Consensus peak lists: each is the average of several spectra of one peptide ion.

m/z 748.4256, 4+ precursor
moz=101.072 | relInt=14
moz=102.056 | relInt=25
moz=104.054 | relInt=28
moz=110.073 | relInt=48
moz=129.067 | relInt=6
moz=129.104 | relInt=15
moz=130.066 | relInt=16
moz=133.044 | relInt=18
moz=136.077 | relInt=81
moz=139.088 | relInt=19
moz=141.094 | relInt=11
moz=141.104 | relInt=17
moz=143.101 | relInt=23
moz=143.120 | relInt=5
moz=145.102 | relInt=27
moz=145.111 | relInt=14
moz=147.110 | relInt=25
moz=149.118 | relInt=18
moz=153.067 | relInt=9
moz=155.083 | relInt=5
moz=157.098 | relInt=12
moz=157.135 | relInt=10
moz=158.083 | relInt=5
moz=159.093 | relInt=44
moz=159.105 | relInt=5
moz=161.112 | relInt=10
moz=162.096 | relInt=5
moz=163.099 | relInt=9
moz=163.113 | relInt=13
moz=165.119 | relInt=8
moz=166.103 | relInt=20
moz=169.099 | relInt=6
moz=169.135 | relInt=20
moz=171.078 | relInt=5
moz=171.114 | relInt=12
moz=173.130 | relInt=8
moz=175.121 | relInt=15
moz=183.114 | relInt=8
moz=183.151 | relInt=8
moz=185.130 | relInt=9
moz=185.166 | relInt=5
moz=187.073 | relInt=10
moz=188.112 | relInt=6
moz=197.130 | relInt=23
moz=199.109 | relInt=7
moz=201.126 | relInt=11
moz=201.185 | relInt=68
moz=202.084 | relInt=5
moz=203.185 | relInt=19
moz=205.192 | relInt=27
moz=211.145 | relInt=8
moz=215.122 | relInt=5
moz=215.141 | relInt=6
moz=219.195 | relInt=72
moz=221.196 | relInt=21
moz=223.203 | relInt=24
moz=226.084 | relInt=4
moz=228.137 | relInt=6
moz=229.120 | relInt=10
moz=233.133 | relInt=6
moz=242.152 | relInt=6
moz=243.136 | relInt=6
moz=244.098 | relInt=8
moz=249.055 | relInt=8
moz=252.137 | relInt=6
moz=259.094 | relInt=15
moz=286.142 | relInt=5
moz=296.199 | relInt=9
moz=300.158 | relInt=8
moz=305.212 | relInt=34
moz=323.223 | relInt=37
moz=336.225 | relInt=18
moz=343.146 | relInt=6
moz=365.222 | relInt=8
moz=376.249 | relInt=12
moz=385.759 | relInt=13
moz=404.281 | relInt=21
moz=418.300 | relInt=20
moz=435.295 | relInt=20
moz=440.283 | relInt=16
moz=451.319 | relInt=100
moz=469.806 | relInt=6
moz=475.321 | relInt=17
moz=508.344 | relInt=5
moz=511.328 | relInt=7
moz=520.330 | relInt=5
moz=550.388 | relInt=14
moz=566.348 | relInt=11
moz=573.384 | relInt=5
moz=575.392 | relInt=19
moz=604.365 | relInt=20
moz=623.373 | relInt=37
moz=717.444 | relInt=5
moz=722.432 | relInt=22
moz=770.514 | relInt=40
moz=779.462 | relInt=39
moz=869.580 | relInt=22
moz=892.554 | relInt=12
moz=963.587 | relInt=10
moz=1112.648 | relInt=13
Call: [+304.2054]-LGVPVVC[+57.0215]TVIGEGGSGGALAIGVGDK[+304.2054]
Chance of being right: 90%
Modifications: an iTRAQ 8-plex tag on the N-terminus, carbamidomethylation on C7 and an iTRAQ 8-plex tag on K26
Cleavages seen: 11 of 25
Source protein: Acetyl-coenzyme A carboxylase carboxyl transferase subunit alpha (accA, P0ABD5)
Stretches of unproven order: V3-V5, C7-L19
Peak identities:
  102.056 immonium E
  133.044 immonium C(cam)
  202.084 internal GGS
  226.084 internal GEG-H2O
  242.152 internal GAL
  244.098 internal GEG
  296.199 internal VPV
  300.158 internal IGE
  305.212 tag ion
  418.300 b1
  451.319 y1
  475.321 b2
  566.348 y2
  623.373 y3
  722.432 y4
  770.514 b5
  779.462 y5
  869.580 b6
  892.554 y6
  963.587 y7
  1112.648 b8-H2O

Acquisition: The sample material stems from Escherichia coli. The fragments were produced by HCD.